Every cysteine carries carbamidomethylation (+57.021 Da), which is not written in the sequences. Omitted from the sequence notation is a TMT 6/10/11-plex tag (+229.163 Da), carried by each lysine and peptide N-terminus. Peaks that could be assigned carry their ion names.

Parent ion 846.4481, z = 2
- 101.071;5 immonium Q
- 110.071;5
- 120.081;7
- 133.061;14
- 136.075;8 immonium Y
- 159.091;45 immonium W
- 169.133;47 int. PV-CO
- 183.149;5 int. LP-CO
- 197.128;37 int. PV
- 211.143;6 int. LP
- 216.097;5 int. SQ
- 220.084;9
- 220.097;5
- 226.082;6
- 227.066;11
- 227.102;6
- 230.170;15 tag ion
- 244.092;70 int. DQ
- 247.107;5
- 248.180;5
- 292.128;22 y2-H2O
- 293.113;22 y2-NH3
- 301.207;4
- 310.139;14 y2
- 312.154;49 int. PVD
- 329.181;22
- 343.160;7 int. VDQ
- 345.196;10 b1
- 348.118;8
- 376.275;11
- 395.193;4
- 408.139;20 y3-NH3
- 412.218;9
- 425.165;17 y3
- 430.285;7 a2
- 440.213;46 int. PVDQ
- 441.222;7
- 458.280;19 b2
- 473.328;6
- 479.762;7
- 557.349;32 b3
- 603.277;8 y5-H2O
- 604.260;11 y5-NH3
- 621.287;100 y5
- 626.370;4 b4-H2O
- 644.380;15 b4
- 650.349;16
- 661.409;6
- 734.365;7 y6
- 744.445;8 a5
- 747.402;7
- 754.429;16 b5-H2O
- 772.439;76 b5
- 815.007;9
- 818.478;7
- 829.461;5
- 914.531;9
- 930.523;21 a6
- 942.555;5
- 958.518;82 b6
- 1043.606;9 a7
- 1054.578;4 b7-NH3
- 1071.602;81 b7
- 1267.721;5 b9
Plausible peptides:
* DIVSQWLPVDQY (very strong, 99%)
Cleavages seen: 9 of 11; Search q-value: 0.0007; Protein's organism: Oceanidesulfovibrio marinus; Measured neutral mass: 1690.882 Da

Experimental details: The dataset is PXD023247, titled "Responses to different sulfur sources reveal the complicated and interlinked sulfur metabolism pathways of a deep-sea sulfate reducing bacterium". Sample origin: Oceanidesulfovibrio marinus. The sample: run type: fraction series; strain: CS1; material: cells. Digestion was done with trypsin. Acquisition details: instrument Q Exactive Plus, fragmentation HCD.